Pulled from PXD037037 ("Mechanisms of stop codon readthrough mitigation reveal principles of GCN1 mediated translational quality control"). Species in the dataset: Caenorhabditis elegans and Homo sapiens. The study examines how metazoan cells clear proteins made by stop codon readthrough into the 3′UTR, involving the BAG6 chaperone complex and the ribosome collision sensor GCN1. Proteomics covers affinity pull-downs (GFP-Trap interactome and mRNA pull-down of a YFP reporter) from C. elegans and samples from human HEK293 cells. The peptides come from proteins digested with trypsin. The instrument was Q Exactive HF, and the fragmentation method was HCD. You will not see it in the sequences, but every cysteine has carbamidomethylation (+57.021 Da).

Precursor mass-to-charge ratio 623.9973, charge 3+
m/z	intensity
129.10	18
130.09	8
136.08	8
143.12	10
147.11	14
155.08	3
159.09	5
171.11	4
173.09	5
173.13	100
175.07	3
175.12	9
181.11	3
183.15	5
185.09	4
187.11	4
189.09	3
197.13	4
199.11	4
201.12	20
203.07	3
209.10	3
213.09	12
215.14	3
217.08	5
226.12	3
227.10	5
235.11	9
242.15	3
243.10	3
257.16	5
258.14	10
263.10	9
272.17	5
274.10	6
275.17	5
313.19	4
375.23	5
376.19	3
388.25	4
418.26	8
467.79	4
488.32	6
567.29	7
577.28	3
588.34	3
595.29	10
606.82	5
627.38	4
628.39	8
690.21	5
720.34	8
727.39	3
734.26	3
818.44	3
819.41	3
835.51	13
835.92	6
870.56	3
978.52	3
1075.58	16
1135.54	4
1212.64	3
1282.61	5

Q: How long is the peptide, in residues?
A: 17 residues long.

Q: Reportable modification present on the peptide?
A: None.

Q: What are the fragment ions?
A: a2 (173.13), b2 (201.12), y1-H2O (129.10), y9 (1075.58), y1 (147.11), y2-NH3 (258.14), y1-NH3 (130.09), int SEG (274.10), y2-H2O (257.16), y2 (275.17), y10++ (606.82), y3 (388.25), int GLA (242.15), y8 (978.52), y13++ (727.39), y10 (1212.64)

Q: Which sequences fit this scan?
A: SISEGLAHPDLTNFLQK [very strong, 99%]

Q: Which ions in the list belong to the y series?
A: y1, y2, y3, y8, y9, y10 and y13.